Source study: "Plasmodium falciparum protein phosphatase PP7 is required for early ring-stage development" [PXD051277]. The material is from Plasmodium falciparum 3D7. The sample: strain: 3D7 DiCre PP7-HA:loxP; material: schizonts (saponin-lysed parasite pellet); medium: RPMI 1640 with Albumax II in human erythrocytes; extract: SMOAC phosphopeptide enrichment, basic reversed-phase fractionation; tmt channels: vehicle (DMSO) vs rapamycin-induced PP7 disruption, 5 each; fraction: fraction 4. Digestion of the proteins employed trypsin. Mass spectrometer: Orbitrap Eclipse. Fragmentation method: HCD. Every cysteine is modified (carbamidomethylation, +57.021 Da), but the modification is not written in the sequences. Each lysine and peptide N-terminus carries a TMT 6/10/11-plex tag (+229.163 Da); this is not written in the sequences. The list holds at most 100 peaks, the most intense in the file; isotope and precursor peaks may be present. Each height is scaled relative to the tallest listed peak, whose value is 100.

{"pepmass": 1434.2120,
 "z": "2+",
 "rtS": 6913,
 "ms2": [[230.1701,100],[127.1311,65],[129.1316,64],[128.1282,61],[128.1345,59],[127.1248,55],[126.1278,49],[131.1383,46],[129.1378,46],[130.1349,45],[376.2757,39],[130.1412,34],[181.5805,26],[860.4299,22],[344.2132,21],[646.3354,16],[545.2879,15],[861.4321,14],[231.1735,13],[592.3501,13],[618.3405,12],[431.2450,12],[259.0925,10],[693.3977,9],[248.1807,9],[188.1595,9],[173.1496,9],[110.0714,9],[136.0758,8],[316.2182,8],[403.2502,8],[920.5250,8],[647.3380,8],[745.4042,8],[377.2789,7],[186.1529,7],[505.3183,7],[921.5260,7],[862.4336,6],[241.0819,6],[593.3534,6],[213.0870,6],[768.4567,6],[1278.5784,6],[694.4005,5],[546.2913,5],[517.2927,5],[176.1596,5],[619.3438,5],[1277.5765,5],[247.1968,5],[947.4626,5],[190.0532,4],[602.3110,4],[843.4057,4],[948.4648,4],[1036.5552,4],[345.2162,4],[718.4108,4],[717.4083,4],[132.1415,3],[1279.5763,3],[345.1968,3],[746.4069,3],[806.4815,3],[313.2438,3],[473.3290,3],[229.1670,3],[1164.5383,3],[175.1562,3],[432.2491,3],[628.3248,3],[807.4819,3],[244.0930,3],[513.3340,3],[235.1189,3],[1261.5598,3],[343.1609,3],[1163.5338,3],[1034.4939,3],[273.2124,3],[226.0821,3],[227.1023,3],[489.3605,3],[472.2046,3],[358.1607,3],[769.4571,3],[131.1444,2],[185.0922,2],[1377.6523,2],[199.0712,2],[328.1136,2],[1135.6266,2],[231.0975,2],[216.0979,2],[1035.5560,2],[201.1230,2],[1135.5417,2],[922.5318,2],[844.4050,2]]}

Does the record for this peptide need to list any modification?
No, none to report.

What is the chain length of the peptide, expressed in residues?
Its length is 22 residues.

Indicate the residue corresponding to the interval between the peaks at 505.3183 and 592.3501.
They sit 87.0318 apart, and that matches serine (S) (residue mass 87.0320).

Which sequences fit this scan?
NSNTVDSSENVEEVVDNLTSEK
Assignment confidence: high

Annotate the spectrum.
230.1701 -> tag ion, 127.1311 -> tag reporter, 129.1316 -> tag reporter, 128.1282 -> tag reporter, 128.1345 -> tag reporter, 127.1248 -> tag reporter, 126.1278 -> tag reporter, 131.1383 -> tag reporter, 129.1378 -> tag reporter, 130.1349 -> tag reporter, 376.2757 -> y1+, 130.1412 -> tag reporter, 860.4299 -> b6+, 344.2132 -> b1+, 646.3354 -> b4+, 545.2879 -> b3+, 861.4321 -> b6+ M+1, 231.1735 -> tag ion M+1, 592.3501 -> y3+, 618.3405 -> a4+, 431.2450 -> b2+, 693.3977 -> y4+, 316.2182 -> a1+, 403.2502 -> a2+, 920.5250 -> y6+, 647.3380 -> b4+ M+1, 745.4042 -> b5+, 377.2789 -> y1+ M+1, 505.3183 -> y2+, 921.5260 -> y6+ M+1, 862.4336 -> b6+ M+2, 593.3534 -> y3+ M+1, 1278.5784 -> b10+ M+1, 694.4005 -> y4+ M+1, 546.2913 -> b3+ M+1, 517.2927 -> a3+, 619.3438 -> a4+ M+1, 1277.5765 -> b10+, 947.4626 -> b7+, 843.4057 -> b6-NH3+, 948.4648 -> b7+ M+1, 345.2162 -> b1+ M+1, 717.4083 -> a5+, 132.1415 -> tag reporter M+1, 1279.5763 -> b10+ M+2, 746.4069 -> b5+ M+1, 806.4815 -> y5+, 1164.5383 -> b9+ M+1, 432.2491 -> b2+ M+1, 628.3248 -> b4-H2O+, 807.4819 -> y5+ M+1, 343.1609 -> internal-ENV, 1163.5338 -> b9+, 1034.4939 -> b8+, 472.2046 -> internal-ENVE, 358.1607 -> internal-VEE, 131.1444 -> tag reporter, 1035.5560 -> y7+, 1135.5417 -> a9+, 922.5318 -> y6+ M+2, 844.4050 -> b6-NH3+ M+1

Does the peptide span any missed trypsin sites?
Zero.

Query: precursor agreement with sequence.
m/z calculated: 1434.2116. Resulting error: +0.3 ppm.

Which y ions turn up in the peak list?
y1, y2, y3, y4, y5, y6 and y7.